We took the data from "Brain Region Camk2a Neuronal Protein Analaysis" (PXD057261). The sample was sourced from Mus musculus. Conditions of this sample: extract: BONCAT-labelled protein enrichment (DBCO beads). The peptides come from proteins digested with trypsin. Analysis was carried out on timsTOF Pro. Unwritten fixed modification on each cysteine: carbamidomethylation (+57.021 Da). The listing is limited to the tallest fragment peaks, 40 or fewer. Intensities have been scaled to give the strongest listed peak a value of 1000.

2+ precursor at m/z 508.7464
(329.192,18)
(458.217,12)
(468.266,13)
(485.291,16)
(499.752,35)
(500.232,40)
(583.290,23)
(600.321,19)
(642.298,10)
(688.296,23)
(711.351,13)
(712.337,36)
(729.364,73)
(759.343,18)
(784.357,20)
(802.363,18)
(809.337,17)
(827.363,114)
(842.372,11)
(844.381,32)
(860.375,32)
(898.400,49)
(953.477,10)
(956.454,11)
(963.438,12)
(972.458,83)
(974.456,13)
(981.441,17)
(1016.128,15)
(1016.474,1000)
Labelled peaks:
329.192: y3 +GPR
485.291: y4 +R
600.321: y5 +D
729.364: y6 +E
844.381: y7 +D
458.217: y8++ +A
688.296: b6
842.372: b8 +GP
468.266: y4-NH3
583.290: y5-NH3
711.351: y6-H2O
712.337: y6-NH3
827.363: y7-NH3
898.400: y8-NH3
500.232: p-NH3++
1016.474: p
Assignment: TADEDRGPR
Assignment confidence: probable, 90%
Chemical formula: C39H65N15O17 | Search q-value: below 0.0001 | From protein: Eukaryotic translation initiation factor 3 subunit A (Eif3a, P23116) | Location: 1031-1039 | Neutral mass: 1015.478 Da | Order not shown by the fragments: G7-P8